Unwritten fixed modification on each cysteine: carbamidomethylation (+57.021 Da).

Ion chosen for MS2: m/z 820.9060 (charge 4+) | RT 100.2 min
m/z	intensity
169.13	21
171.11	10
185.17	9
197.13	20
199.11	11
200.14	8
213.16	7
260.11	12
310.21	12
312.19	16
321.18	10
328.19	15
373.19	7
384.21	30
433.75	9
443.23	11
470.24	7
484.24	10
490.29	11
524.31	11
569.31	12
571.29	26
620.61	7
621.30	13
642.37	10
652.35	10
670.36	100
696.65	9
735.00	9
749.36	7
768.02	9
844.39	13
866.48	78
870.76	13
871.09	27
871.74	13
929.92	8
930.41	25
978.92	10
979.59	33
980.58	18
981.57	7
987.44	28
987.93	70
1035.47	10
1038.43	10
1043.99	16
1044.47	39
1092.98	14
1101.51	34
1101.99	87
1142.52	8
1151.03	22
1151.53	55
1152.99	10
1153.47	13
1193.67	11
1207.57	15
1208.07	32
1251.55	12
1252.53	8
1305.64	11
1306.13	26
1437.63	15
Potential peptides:
#1 TPLMQVPVLVDLN[Deamidated]GNHLWVNCEQHYSSK at M+1 | about even
#2 TPLMQVPVLVDLN[Deamidated]GN[Deamidated]HLWVNCEQHYSSK | less likely
#3 TPLMQVPVLVDLNGN[Deamidated]HLWVNCEQHYSSK at M+1 | less likely
The 1 Da shift has two readings: isotope or deamidation.
Neutral mass: 3279.595 Da (M+1 peak)
Peak assignments, taking the likeliest candidate:
| m/z | ion |
|---|---|
| 169.13 | internal VP-CO |
| 171.11 | a2 |
| 185.17 | internal VL-CO |
| 197.13 | internal VP |
| 199.11 | b2 |
| 213.16 | internal VL |
| 260.11 | internal MQ |
| 310.21 | internal PVL |
| 312.19 | b3 |
| 321.18 | y3 |
| 328.19 | internal LVD |
| 373.19 | internal LMQ |
| 443.23 | b4 |
| 470.24 | internal PLMQ |
| 484.24 | y4 |
| 524.31 | internal PVLVD |
| 569.31 | internal PLMQV |
| 571.29 | b5 |
| 621.30 | y5 |
| 642.37 | a6 |
| 652.35 | b6-H2O |
| 670.36 | b6 |
| 749.36 | y6 |
| 844.39 | y13++ |
| 866.48 | b8 |
| 870.76 | y22+++ |
| 871.09 | y22+++ isotope |
| 929.92 | y15++ |
| 978.92 | y16-NH3++ |
| 987.44 | y16++ |
| 987.93 | y16++ isotope |
| 1035.47 | y17-NH3++ |
| 1038.43 | y8 |
| 1043.99 | y17++ |
| 1092.98 | y18-NH3++ |
| 1101.51 | y18++ |
| 1142.52 | y19-NH3++ |
| 1151.03 | y19++ |
| 1151.53 | y19++ isotope |
| 1193.67 | b11 |
| 1207.57 | y20++ |
| 1208.07 | y20++ isotope |
| 1251.55 | y10 |
| 1305.64 | y22++ |
| 1306.13 | y22++ isotope |
| 1437.63 | y11 |

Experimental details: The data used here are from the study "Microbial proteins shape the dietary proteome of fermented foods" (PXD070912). Recorded for this sample: material: tempeh; extract: SDS lysate, S-Trap tryptic peptides. Cleavage enzyme: trypsin. Acquisition details: instrument Orbitrap Exploris 480, fragmentation HCD.